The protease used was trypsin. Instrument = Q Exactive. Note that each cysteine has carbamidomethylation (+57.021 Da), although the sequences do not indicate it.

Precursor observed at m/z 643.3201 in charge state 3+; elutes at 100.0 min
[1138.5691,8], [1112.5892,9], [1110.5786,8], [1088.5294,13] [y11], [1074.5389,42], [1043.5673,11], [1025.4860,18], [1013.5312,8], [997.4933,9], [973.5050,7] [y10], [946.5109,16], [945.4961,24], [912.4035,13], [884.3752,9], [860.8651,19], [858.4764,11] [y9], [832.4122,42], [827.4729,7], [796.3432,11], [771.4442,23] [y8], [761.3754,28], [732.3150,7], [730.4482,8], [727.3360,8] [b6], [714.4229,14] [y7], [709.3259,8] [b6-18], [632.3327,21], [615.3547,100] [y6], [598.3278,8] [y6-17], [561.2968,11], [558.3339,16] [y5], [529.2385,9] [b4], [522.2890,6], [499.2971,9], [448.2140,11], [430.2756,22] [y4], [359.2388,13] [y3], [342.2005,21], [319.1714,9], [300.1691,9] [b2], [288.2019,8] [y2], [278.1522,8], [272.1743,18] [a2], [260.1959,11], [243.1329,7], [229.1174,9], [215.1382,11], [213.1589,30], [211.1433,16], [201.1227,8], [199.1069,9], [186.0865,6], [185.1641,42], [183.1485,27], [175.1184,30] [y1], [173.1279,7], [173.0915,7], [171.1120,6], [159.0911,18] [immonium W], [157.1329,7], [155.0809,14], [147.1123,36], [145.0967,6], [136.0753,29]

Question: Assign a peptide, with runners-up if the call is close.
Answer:
1) WIDNPTIDDSGVGQAAIR	99%
Likely interfering peptide: LVELAEALESGR (2+, m/z 643.85): b2 213.1589, y3 319.1714, b3 342.2005, y4 448.2140, y5 561.2968, y6 632.3327, y7 761.3754, y8 832.4122, y9 945.4961, y10 1074.5389